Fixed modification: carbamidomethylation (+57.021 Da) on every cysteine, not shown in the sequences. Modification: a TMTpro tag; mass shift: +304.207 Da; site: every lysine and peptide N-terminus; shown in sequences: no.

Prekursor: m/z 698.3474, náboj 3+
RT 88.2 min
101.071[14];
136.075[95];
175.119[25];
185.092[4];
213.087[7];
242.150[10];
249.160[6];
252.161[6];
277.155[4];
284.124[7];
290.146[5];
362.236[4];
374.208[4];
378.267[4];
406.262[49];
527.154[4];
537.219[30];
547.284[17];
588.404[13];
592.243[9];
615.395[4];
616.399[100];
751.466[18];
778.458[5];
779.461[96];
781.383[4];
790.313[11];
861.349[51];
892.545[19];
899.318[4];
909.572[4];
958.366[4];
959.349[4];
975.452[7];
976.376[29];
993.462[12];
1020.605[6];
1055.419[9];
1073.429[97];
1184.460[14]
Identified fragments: 175.119: y1; 290.146: y2; 547.284: y5; 790.313: y6; 861.349: y7; 976.376: y8; 1073.429: y9; 537.219: y9(2+); 406.262: b1; 616.399: b3; 779.461: b4; 892.545: b5; 1020.605: b6; 958.366: y8-H2O; 959.349: y8-NH3; 1055.419: y9-H2O; 1184.460: y10-NH3; 592.243: y10-H2O(2+); 378.267: a1; 588.404: a3; 751.466: a4; 185.092: PD-CO internal; 213.087: PD internal; 242.150: LQ internal; 249.160: LY-CO internal; 277.155: LY internal; 284.124: PDA internal; 374.208: PLY internal; 527.154: PDAY(+79.97) internal; 101.071: imm Q; 136.075: imm Y
Top hit: TPLYLQPDAY(+79.97)GSLDR, probability 99%
PTMs: phosphorylation on Y10
Molecular formula: C85[13C]7H143N20[15N]2O31P
Source protein: RelA-associated inhibitor (PPP1R13L, Q8WUF5)
Species: Homo sapiens
Neutral mass: 2092.020 Da
Residues the ladder does not order: P2-L3, G11-L13

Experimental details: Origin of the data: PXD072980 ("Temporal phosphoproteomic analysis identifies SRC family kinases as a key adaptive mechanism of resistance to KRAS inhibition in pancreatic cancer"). The sample originates from Homo sapiens. Sample conditions: strain: SU.86.86; material: pancreatic cancer cells. Digested with trypsin. Which instrument and fragmentation? Orbitrap Exploris 480 and HCD.